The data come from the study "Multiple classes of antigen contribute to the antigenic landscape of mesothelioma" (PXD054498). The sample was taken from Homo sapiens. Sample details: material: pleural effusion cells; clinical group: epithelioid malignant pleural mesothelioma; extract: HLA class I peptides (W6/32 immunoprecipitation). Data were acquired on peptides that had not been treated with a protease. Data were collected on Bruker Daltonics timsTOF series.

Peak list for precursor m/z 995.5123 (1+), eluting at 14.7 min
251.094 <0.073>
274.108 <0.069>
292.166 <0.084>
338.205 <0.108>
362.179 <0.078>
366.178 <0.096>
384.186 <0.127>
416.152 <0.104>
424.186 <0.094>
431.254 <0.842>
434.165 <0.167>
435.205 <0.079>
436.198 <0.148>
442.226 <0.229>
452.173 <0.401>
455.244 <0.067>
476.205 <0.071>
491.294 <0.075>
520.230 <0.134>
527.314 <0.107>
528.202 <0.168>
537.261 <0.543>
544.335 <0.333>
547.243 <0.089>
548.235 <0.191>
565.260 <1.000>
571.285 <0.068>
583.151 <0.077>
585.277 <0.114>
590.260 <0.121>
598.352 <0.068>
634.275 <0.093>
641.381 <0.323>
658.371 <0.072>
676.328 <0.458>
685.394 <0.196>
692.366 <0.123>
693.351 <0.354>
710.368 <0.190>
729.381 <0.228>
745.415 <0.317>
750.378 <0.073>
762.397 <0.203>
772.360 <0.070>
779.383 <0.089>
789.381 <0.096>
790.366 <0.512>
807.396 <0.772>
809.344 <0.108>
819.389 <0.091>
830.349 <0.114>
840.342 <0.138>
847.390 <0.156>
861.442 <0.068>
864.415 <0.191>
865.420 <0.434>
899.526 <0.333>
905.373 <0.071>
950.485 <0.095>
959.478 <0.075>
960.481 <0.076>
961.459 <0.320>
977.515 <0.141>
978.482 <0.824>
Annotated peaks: y4 = 431.254 | y5 +I = 544.335 | y6 +N = 658.371 | y7 +S = 745.415 | b2 +SY = 251.094 | b4 +SN = 452.173 | b5 +I = 565.260 | b6 +K = 693.351 | b7 +N = 807.396 | b8 +G = 864.415 | y5-NH3 = 527.314 | b4-H2O = 434.165 | b5-H2O = 547.243 | b5-NH3 = 548.235 | b6-NH3 = 676.328 | b7-H2O = 789.381 | b7-NH3 = 790.366 | b8-NH3 = 847.390 | a5 = 537.261 | prec-H2O = 977.515 | prec-NH3 = 978.482
Interpretation: SYSNIKNGL (confidence 99%)
PTMs: none; Formula: C43H70N12O15; Calculated monoisotopic mass: 994.5084 Da; Mass error: -3.4 ppm; Cleavages seen: 7 of 8; Organism: Homo sapiens